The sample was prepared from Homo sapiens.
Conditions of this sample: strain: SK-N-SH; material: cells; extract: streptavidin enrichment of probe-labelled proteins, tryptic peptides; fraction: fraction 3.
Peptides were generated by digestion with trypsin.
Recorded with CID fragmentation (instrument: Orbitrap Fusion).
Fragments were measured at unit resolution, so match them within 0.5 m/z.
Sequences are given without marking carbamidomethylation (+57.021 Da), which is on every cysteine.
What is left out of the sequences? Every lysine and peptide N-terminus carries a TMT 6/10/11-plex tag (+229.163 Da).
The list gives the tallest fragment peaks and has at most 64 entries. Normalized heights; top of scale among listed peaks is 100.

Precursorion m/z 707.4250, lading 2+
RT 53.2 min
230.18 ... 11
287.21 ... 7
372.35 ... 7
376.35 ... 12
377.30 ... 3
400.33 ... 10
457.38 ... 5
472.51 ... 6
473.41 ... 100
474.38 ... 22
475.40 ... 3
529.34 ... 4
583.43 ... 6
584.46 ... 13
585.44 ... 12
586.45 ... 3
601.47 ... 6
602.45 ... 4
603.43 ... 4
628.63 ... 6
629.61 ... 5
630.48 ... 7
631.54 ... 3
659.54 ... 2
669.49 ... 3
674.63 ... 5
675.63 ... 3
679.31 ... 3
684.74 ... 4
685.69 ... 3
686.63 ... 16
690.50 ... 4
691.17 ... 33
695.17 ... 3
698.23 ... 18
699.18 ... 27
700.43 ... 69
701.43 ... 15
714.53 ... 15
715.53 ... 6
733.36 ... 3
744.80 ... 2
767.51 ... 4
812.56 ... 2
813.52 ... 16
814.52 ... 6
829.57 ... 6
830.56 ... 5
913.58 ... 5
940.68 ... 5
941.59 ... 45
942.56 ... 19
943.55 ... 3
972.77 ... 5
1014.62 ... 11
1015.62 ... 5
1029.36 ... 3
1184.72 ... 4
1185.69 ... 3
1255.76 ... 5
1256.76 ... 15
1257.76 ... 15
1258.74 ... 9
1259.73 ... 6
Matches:
1. GIGQDIQPK	0.99
Modified residues: only the fixed ones | Elemental formula: C57[13C]8H110N14[15N]2O18 | Calculated mass: 1412.8393 Da | Explained intensity: 65% | Bond coverage: 8 of 8 | Peptide ends: one end was not made by the enzyme | Order not shown by the fragments: none
Labelled peaks:
* 287.21 = b1
* 372.35 = a2
* 376.35 = y1
* 377.30 = y1 isotope
* 400.33 = b2
* 457.38 = b3
* 473.41 = y2
* 474.38 = y2 isotope
* 583.43 = y3-H2O
* 584.46 = y3-NH3
* 585.44 = b4
* 586.45 = b4 isotope
* 601.47 = y3
* 698.23 = prec-H2O++
* 700.43 = b5
* 701.43 = b5 isotope
* 714.53 = y4
* 715.53 = y4 isotope
* 812.56 = y5-NH3
* 813.52 = b6
* 814.52 = b6 isotope
* 829.57 = y5
* 913.58 = a7
* 940.68 = y6-NH3
* 941.59 = b7
* 942.56 = b7 isotope
* 1014.62 = y7
* 1015.62 = y7 isotope